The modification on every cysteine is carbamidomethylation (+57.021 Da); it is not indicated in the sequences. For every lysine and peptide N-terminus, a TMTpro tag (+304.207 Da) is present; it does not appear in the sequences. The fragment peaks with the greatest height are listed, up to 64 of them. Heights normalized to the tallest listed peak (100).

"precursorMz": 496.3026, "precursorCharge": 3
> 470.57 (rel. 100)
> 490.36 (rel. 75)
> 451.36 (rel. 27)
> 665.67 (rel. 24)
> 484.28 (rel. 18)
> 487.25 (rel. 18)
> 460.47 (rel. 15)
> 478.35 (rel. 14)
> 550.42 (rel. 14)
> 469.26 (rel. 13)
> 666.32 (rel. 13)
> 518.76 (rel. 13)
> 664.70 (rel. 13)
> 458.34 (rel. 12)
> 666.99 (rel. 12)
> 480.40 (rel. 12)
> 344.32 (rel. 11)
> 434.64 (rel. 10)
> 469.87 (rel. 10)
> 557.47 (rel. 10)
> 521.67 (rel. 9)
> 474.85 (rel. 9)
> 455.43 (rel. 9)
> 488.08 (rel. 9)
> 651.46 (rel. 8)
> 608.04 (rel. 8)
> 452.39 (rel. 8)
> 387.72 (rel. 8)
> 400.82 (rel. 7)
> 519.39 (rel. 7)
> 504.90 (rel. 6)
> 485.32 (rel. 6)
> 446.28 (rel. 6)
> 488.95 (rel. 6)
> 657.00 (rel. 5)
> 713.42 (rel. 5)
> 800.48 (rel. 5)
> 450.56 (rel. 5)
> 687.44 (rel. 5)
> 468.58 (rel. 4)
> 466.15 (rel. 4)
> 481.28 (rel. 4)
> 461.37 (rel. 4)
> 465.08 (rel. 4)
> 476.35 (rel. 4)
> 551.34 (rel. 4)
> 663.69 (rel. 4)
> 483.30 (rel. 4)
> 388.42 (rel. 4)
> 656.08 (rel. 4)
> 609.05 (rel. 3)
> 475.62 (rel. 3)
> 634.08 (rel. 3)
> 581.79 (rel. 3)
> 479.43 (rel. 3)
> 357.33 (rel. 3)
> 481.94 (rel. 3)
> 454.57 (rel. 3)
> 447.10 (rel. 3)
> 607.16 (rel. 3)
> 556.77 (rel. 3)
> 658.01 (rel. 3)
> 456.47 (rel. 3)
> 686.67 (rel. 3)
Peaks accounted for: y3²⁺ (344.32); y1 (451.36); y1 isotope (452.39); b6-H2O²⁺ (460.47); b6²⁺ (469.26); prec-H2O³⁺ (490.36); b7²⁺ (518.76); y2 (550.42); y2 isotope (551.34); y3 (687.44); b4 (713.42); b5 (800.48)
Call: IASHSHVK - 0.98
Modified residues: only the fixed ones | Mass error: -3.6 ppm | Matched intensity: 30% | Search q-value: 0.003 | Protein's organism: Homo sapiens | Neutral mass: 1485.886 Da | Order not fixed by the main ion series: I1-H4

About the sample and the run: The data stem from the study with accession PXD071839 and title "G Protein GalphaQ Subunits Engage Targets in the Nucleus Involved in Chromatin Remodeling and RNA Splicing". In terms of species, the sample is from Homo sapiens. Sample details: strain: HEK293A; material: cells; extract: streptavidin pulldown of biotinylated proteins; multiplexed conditions: Galphaq(Q209L)-TurboID, Galphaq(wild type)-TurboID, TurboID-CaaX control. The proteins were cleaved with trypsin. The instrument in this experiment was Orbitrap Fusion; ions were fragmented by CID. Low-resolution MS/MS; allow 0.5 m/z on fragment masses.